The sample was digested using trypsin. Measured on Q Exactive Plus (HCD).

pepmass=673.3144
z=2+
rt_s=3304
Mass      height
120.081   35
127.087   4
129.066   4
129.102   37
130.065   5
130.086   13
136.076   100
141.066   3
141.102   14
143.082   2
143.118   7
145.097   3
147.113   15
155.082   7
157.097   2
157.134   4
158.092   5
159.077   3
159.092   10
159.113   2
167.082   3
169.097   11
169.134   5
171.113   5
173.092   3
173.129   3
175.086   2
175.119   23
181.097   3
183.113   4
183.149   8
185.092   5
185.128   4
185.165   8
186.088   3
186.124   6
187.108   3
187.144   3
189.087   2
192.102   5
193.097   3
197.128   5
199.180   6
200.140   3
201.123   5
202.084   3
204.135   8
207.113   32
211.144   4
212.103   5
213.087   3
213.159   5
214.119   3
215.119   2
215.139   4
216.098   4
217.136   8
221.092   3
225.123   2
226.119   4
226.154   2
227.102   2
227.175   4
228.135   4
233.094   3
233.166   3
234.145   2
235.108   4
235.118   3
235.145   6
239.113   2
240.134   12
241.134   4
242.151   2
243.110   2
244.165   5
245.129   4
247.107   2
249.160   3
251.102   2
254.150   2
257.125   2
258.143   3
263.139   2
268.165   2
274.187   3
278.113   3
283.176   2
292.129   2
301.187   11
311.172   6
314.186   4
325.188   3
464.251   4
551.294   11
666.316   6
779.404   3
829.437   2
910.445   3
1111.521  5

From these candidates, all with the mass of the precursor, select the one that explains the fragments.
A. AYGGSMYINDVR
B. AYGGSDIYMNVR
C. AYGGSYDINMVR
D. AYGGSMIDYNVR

Select D (AYGGSMIDYNVR).

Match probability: 99%
Ions assigned: 175.119 -> y1 +R | 274.187 -> y2 +V | 551.294 -> y4 +YN | 666.316 -> y5 +D | 779.404 -> y6 +I | 910.445 -> y7 +M | 1111.521 -> y10 +GGS | 235.108 -> b2 +AY | 292.129 -> b3 +G | 158.092 -> y1-NH3 | 207.113 -> a2 | 202.084 -> internal GGS | 278.113 -> internal YGG | 136.076 -> immonium Y